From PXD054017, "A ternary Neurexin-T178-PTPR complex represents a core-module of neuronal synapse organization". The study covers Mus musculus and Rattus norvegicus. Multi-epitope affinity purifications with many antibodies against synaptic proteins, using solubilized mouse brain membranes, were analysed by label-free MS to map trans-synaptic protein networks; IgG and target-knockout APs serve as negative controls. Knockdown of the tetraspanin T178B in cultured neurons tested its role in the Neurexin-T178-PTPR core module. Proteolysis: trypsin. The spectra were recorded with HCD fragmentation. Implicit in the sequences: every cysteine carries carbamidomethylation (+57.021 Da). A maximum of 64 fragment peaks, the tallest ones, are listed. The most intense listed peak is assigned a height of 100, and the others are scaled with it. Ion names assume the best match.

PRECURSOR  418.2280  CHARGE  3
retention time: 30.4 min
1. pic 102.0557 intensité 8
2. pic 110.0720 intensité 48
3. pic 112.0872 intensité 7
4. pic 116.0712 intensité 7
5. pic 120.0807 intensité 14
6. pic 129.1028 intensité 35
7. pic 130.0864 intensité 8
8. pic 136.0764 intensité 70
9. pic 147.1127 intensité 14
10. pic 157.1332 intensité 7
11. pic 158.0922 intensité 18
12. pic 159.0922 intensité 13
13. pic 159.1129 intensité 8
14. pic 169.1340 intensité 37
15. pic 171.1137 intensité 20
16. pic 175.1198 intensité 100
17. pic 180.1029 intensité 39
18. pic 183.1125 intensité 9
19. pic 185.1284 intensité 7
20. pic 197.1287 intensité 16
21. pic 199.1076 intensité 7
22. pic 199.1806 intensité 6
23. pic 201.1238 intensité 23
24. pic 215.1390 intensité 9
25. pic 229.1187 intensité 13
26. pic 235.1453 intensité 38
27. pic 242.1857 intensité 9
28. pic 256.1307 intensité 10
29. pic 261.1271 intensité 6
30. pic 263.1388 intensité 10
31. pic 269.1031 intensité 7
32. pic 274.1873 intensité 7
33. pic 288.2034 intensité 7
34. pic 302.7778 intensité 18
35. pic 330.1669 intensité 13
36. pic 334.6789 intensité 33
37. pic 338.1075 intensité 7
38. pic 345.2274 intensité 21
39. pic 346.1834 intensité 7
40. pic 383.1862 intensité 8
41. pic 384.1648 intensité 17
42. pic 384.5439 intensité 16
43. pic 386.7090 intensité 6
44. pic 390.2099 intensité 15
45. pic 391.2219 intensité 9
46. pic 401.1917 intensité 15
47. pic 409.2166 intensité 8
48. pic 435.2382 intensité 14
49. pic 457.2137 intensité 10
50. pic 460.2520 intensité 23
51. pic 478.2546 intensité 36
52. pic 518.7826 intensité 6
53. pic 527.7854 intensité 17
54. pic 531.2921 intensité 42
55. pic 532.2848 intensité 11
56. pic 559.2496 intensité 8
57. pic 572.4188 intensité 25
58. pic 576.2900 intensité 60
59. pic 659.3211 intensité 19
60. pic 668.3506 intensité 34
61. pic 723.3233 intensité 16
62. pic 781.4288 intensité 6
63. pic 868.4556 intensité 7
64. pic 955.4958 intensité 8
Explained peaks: y1 = 175.12 | y2 = 274.19 | y3 = 345.23 | y4 = 460.25 | y5 = 531.29 | y6 = 668.35 | y6^2 = 334.68 | y7 = 781.43 | y7^2 = 391.22 | y8 = 868.46 | y9 = 955.50 | y9^2 = 478.25 | y10^2 = 527.79 | y11^3 = 384.54 | b2 = 199.11 | y1-NH3 = 158.09 | y10-H2O^2 = 518.78 | a2 = 171.11 | imm H = 110.07 | imm R-NH3 = 112.09
Candidate sequences:
* TPVSSLHADAVR	0.99
Matched intensity: 40%
Organism: Rattus norvegicus
Measured neutral mass: 1251.662 Da
Order not shown by the fragments: none